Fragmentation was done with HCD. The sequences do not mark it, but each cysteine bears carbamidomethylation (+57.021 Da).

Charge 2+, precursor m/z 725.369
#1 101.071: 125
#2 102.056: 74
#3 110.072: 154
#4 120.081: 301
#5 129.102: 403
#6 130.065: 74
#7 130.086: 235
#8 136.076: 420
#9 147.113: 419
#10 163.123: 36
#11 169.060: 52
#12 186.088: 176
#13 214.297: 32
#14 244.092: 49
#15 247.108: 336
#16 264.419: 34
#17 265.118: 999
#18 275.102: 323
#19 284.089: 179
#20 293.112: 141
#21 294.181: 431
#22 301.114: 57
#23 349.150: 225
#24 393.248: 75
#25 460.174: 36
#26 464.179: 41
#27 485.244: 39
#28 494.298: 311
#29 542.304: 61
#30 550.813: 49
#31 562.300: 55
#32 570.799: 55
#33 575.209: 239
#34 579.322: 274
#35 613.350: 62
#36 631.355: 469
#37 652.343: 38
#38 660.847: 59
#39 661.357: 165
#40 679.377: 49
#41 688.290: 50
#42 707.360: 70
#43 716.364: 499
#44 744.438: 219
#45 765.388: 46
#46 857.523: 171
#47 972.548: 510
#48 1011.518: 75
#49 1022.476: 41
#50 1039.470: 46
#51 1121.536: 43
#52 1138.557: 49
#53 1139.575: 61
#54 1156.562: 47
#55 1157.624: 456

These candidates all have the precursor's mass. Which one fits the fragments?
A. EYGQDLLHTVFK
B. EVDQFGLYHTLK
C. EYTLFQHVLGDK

A: EYGQDLLHTVFK. b and y ions matched: 14 for A, 3 for B and 5 for C.

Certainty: confident
Ions assigned:
  147.11 y1
  294.18 y2
  393.25 y3
  494.30 y4
  631.36 y5
  744.44 y6
  857.52 y7
  972.55 y8
  550.81 y9 2+
  1157.62 y10
  579.32 y10 2+
  660.85 y11 2+
  293.11 b2
  1156.56 b10
  129.10 y1-H2O
  130.09 y1-NH3
  613.35 y5-H2O
  570.80 y10-NH3 2+
  652.34 y11-NH3 2+
  275.10 b2-H2O
  575.21 b5-H2O
  688.29 b6-H2O
  1039.47 b9-H2O
  1138.56 b10-H2O
  102.06 a1
  265.12 a2
  716.36 p-H2O 2+
  186.09 internal GQ
  244.09 internal QD
  301.11 internal GQD
  349.15 internal YGQ
  464.18 internal YGQD
  101.07 Imm-Q
  110.07 Imm-H
  120.08 Imm-F
  136.08 Imm-Y